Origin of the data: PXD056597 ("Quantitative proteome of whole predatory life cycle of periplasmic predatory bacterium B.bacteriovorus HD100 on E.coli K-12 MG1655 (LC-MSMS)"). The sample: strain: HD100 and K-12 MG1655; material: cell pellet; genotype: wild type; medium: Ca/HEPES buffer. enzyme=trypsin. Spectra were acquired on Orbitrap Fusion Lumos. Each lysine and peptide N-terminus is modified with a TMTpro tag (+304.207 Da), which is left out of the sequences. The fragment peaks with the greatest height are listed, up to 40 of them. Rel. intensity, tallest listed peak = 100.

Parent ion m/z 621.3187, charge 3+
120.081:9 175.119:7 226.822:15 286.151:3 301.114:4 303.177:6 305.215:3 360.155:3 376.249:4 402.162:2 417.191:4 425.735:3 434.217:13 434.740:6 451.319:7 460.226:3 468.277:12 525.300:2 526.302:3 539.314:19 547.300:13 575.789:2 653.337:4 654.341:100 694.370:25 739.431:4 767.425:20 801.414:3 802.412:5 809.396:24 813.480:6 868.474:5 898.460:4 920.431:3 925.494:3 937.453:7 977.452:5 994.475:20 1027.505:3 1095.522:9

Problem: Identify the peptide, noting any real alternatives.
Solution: YADITGQDFLMQR (confident)

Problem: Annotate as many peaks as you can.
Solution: 120.081 (F immonium) | 175.119 (y1+) | 286.151 (y2-NH3+) | 301.114 (int GQD) | 303.177 (y2+) | 305.215 (tag ion) | 402.162 (int TGQD) | 417.191 (y3-NH3+) | 434.217 (y3+) | 460.226 (y7-H2O++) | 468.277 (b1+) | 539.314 (b2+) | 547.300 (y4+) | 654.341 (b3+) | 694.370 (y5+) | 739.431 (a4+) | 767.425 (b4+) | 809.396 (y6+) | 868.474 (b5+) | 920.431 (y7-NH3+) | 925.494 (b6+) | 937.453 (y7+) | 977.452 (y8-NH3+) | 994.475 (y8+) | 1095.522 (y9+)

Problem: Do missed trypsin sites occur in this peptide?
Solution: Zero missed sites.

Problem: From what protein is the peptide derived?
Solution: 2-oxoglutarate-dependent ethylene/succinate-forming enzyme (Bd0452, Q6MQL3), residues 307 to 319.

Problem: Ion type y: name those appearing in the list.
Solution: y1, y2, y3, y4, y5, y6, y7, y8 and y9.